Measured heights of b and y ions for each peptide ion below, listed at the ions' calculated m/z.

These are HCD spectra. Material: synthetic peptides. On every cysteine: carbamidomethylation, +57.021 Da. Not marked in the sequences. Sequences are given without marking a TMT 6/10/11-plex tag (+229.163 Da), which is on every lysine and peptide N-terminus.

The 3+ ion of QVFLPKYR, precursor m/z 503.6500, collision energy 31
120.081 375 Imm-F
175.119 787 y1
338.182 62 y2
358.229 450 b1
396.750 425 y4^2
453.292 150 y5^2
457.297 749 b2
526.826 250 y6^2
576.361 575 y7^2
586.384 687 b6^2
604.366 999 b3
667.915 937 b7^2
695.440 25 y3
717.450 450 b4
792.493 387 y4
905.577 87 y5
1052.645 137 y6
1151.714 112 y7

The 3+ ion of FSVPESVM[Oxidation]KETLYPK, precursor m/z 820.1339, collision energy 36
376.276 210 y1
377.239 240 b1
464.271 460 b2
473.328 999 y2
563.339 639 b3
636.392 280 y3
660.392 30 b4
668.916 90 y7^2
740.418 30 b9^2
742.433 30 y8^2
749.476 120 y4
789.434 120 b5
804.939 50 b10^2
835.484 30 y10^2
850.524 150 y5
855.463 60 b11^2
876.466 100 b6
912.005 60 b12^2
948.531 250 y12^2
975.535 100 b7
979.566 140 y6
993.537 90 b13^2
998.065 20 y13^2
1041.582 50 y14^2
1042.063 50 b14^2
1336.824 30 y7
1483.859 30 y8

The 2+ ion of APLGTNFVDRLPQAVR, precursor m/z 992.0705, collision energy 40
175.119 579 y1
274.187 50 y2
301.207 999 b1
345.224 60 y3
398.260 140 b2
511.344 160 b3
568.366 130 b4
570.336 360 y5
650.864 60 b10^2
669.413 80 b5
683.420 440 y6
707.406 30 b11^2
708.391 30 y12^2
783.456 180 b6
819.962 60 b13^2
839.521 390 y7
841.970 180 y15^2
855.480 40 b14^2
905.015 60 b15^2
930.525 160 b7
1029.593 80 b8
1053.616 40 y9
1144.620 230 b9
1300.721 50 b10
1682.934 30 y15
1809.022 50 b15

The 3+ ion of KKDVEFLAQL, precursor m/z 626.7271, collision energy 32
132.102 197 y1
260.160 197 y2
294.218 15 b1^2
331.198 61 y3
472.847 15 b2^2
530.360 515 b3^2
579.894 76 b4^2
587.428 15 b1
644.416 575 b5^2
717.950 969 b6^2
774.492 999 b7^2
810.010 969 b8^2
874.040 166 b9^2